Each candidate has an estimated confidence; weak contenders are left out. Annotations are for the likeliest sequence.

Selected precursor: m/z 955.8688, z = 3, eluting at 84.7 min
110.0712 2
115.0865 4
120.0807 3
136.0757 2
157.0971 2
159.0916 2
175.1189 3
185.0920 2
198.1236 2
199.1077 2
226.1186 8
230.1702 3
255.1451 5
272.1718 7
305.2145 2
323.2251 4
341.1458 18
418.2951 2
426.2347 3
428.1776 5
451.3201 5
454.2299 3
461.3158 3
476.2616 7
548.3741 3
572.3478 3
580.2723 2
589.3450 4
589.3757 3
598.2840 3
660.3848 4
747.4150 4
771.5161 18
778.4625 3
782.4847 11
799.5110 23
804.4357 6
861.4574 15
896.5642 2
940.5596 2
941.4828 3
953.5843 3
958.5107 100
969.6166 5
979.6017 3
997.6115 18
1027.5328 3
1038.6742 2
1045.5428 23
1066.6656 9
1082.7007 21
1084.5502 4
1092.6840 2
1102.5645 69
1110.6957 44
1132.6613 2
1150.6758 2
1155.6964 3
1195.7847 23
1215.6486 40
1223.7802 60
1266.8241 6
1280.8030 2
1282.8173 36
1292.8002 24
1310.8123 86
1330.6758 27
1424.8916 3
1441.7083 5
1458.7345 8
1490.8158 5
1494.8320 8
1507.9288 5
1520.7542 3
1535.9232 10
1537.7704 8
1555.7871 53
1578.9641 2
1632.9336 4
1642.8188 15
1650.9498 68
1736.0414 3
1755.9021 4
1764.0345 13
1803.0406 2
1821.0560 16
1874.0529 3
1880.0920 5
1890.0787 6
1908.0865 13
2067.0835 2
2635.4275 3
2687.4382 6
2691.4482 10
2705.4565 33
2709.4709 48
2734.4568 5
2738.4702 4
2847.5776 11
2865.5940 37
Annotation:
- y1 +R, 175.12
- y2 +P, 272.17
- y4 +GF, 476.26
- y5 +L, 589.35
- y6 +A, 660.38
- y7 +S, 747.42
- y8 +G, 804.44
- y9 +G, 861.46
- y10 +P, 958.51
- y11 +S, 1045.54
- y12 +G, 1102.56
- y13 +L, 1215.65
- y14 +D, 1330.68
- y15 +Q, 1458.73
- y16 +P, 1555.79
- y17 +S, 1642.82
- y18 +L, 1755.90
- y21 +PTL, 2067.08
- b1 +(+304.21)-R, 461.32
- b2 +Q, 589.38
- b4 +PI, 799.51
- b5 +P, 896.56
- b6 +T, 997.61
- b7 +L, 1110.70
- b8 +L, 1223.78
- b9 +S, 1310.81
- b11 +PQ, 1535.92
- b12 +D, 1650.95
- b13 +L, 1764.03
- b14 +G, 1821.06
- b15 +S, 1908.09
- y2-17, 255.15
- y10-17, 941.48
- y11-18, 1027.53
- y12-18, 1084.55
- y15-17, 1441.71
- y16-18, 1537.77
- b2-17, 572.35
- b4-17, 782.48
- b6-18, 979.60
- b7-18, 1092.68
- b9-18, 1292.80
- b12-18, 1632.93
- b14-18, 1803.04
- b15-18, 1890.08
- a4, 771.52
- a6, 969.62
- a7, 1082.70
- a8, 1195.78
- a9, 1282.82
- a11, 1507.93
- a13, 1736.04
- a15, 1880.09
- parent, 2865.59
- int. SP-28, 157.10
- int. SP, 185.09
- int. QP-28, 198.12
- int. PT, 199.11
- int. QP, 226.12
- int. PQD, 341.15
- int. LSPQ, 426.23
- int. SPQD, 428.18
- int. PQDL, 454.23
- int. PQDLGS, 598.28
- immonium F, 120.08
- cleaved tag, 305.21
Best match: (+304.21)-RQPIPTLLSPQDLGSPGGSALGFPR
Confidence in the match: 99%
Modifications: a TMTpro tag on the N-terminus
Share of listed intensity explained: 83%
Cleavages seen: 22 of 24
Precursor neutral mass: 2864.585 Da

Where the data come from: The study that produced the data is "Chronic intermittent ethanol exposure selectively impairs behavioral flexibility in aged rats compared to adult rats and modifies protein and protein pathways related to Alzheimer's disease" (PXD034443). The analysed material came from Rattus norvegicus. Proteins were digested with trypsin. The peptides were measured on Q Exactive HF.